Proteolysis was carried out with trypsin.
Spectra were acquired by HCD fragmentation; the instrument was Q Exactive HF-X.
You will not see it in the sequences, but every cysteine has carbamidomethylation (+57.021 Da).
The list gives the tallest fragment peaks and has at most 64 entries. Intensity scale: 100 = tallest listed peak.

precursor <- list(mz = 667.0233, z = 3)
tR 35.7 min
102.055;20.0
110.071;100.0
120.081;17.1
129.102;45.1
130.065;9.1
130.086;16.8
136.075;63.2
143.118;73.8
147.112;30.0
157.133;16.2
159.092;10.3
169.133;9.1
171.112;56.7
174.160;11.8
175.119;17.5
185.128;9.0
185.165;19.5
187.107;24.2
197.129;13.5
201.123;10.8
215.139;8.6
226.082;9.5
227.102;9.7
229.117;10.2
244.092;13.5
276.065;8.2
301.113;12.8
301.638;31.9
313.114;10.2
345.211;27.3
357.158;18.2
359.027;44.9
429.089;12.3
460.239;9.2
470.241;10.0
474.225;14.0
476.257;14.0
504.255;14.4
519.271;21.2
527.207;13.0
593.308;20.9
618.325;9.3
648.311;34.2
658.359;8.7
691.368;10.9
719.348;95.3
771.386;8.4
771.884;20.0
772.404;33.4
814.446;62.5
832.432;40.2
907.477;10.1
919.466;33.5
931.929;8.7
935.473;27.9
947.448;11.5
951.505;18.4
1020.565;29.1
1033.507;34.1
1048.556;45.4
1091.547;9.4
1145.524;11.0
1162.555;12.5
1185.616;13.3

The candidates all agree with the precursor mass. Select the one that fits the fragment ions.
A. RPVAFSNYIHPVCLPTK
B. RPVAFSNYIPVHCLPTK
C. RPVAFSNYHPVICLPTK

RPVAFSNYIHPVCLPTK, choice A.

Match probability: 0.99
Fragment assignments:
- immonium H, 110.071
- immonium F, 120.081
- y1-H2O+, 129.102
- y1-NH3+, 130.086
- immonium Y, 136.075
- y1+, 147.112
- y3+, 345.211
- int(PVC), 357.158
- int(PVCL), 470.241
- y8++, 476.257
- b10++, 593.308
- y5+, 618.325
- b6+, 658.359
- b12++, 691.368
- b13++, 771.386
- b7+, 772.404
- y7+, 814.446
- a8+, 907.477
- b8+, 935.473
- y8+, 951.505
- a9+, 1020.565
- b9+, 1048.556
- b10+, 1185.616
Another precursor seems to contribute: GLENSLAECALR, charge 2, m/z 666.83; its peaks: b2+ 171.112, y1+ 175.119, y4+ 519.271, y5+ 648.311, y6+ 719.348, y7+ 832.432, y8+ 919.466, y9+ 1033.507, y10+ 1162.555